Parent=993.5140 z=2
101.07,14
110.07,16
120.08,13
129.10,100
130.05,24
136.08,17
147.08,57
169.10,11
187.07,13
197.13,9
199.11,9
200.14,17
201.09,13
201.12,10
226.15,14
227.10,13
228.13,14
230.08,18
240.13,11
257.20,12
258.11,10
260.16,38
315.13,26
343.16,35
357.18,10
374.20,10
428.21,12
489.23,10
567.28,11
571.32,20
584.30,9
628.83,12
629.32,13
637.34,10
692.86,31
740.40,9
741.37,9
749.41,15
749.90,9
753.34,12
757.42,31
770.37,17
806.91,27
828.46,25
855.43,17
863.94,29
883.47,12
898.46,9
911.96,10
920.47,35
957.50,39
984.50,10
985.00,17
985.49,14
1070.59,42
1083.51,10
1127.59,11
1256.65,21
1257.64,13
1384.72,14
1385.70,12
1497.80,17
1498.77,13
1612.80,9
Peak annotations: [(147.08, "y1+ +Q"), (260.16, "y2+ +L"), (374.20, "y3+ +N"), (489.23, "y4+ +D"), (257.20, "b2+ +KK"), (571.32, "b5+ +QAD"), (757.42, "b7+ +SV"), (828.46, "b8+ +A"), (957.50, "b9+ +E"), (1070.59, "b10+ +L"), (1127.59, "b11+ +G"), (1256.65, "b12+ +E"), (628.83, "b12++"), (1384.72, "b13+ +Q"), (692.86, "b13++"), (1497.80, "b14+ +I"), (749.41, "b14++"), (1612.80, "b15+ +D"), (806.91, "b15++"), (863.94, "b16++ +N"), (920.47, "b17++ +L"), (130.05, "y1-NH3+"), (357.18, "y3-NH3+"), (584.30, "y5-H2O+"), (740.40, "b7-NH3+"), (855.43, "b16-NH3++"), (911.96, "b17-NH3++"), (984.50, "parent-H2O++"), (985.00, "parent-NH3++"), (187.07, "int(AD)"), (200.14, "int(NL-CO)"), (201.09, "int(AE)"), (228.13, "int(NL)"), (230.08, "int(DN)"), (258.11, "int(EQ)"), (315.13, "int(QAD)"), (343.16, "int(IDN)"), (428.21, "int(LGEQ)"), (101.07, "immonium Q")]
Rank 1: KKQADSVAELGEQIDNLQ
ID confidence: firm, 99%
Runners-up: -
Formula: C83H140N24O32
Calculated monoisotopic mass: 1985.0065 Da
Precursor mass error: +3.5 ppm
Backbone bonds with an ion: 13 of 17
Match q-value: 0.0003
Observed mass: 1985.013 Da
Stretches of unproven order: Q3-D5, S6-V7

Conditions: The origin of the sample is Siniperca chuatsi. Experimental condition: material: fermented fish (Chouguiyu); treatment: spontaneous fermentation; time: 8 days fermentation; extract: peptide extract (0.01 M HCl, ethanol deproteinised). There was no protease digestion in this experiment. Note that the data were acquired on Q Exactive HF with HCD fragmentation.